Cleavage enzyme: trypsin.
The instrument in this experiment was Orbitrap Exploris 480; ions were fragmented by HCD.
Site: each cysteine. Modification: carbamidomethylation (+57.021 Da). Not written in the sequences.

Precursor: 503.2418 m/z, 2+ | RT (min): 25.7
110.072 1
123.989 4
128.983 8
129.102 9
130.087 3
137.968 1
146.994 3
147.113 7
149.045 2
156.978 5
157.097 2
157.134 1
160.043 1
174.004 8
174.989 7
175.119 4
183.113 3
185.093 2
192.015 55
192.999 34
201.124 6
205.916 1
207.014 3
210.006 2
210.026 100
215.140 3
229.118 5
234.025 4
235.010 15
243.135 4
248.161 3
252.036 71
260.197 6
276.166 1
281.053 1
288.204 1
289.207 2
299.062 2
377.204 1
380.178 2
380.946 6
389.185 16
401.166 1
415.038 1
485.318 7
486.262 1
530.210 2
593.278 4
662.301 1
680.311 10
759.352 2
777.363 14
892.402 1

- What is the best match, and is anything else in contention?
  {"LDPSSEETK": 0.99}

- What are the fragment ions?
  y1-H2O = 129.102 | y1-NH3 = 130.087 | y1 = 147.113 | a2 = 201.124 | b2 = 229.118 | y2 = 248.161 | y3 = 377.204 | y7-H2O(2+) = 380.178 | y7(2+) = 389.185 | y5 = 593.278 | y6-H2O = 662.301 | y6 = 680.311 | y7-H2O = 759.352 | y7 = 777.363

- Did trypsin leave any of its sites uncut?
  None were missed.